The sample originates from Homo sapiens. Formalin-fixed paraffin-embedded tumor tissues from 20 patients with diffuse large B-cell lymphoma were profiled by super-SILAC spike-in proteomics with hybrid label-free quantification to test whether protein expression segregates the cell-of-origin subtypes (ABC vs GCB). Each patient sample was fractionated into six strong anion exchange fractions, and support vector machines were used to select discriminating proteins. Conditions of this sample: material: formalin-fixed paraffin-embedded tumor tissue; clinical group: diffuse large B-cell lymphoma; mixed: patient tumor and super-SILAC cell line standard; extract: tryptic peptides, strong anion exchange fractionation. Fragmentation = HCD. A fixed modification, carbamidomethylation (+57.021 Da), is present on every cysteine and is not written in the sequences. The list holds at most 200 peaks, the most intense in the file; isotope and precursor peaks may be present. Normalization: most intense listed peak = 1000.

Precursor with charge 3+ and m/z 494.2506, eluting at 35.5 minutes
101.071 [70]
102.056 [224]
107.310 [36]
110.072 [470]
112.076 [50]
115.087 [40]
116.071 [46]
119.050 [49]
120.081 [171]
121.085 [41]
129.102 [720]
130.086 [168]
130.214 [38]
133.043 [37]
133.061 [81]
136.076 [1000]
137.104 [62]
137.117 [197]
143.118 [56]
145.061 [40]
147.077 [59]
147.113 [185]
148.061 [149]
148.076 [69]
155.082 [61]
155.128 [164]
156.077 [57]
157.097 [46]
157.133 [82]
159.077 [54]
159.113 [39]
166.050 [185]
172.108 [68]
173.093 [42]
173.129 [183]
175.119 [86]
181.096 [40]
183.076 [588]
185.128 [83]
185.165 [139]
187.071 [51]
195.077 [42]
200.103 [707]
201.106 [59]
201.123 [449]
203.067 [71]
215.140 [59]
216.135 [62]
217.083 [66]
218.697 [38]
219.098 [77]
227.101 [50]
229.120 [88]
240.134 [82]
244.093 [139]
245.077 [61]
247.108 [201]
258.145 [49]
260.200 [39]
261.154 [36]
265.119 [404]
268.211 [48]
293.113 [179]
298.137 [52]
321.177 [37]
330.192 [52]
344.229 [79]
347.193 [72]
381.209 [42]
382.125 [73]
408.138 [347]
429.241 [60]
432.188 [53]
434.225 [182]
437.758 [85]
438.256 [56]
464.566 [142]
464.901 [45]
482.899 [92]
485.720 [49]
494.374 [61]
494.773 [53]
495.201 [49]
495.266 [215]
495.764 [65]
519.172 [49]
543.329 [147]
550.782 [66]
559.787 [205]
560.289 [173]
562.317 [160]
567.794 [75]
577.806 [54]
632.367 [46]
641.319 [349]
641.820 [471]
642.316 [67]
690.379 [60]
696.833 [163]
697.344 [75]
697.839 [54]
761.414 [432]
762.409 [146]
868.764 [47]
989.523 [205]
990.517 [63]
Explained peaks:
136.076,Imm-Y
200.103,b2
183.076,b2-17
641.820,y11(2+) iso1
761.414,y7
641.319,y11(2+)
408.138,int. YED
102.056,Imm-E
559.787,y10(2+)
989.523,y9
434.225,y4
560.289,y10(2+) iso1
696.833,y12-17(2+)
562.317,y5
148.061,y1
437.758,y8(2+)
344.229,int. KSK
219.098,y2
347.193,y3
101.071,Imm-Q
172.108,a2
642.316,y11(2+) iso2
550.782,y10-18(2+)
429.241,y8-17(2+)
690.379,y6
201.106,b2 iso1
438.256,y8(2+) iso1
381.209,y7(2+)
Proposed peptide: AQYEDIAQKSKAE
Confidence: 0.99
Molecular formula: C63H101N17O24
Precursor mass error: +6.4 ppm
Intensity explained: 44%
Backbone bonds with an ion: 11 of 12
Source protein: Keratin, type II cytoskeletal 1 (KRT1, P04264)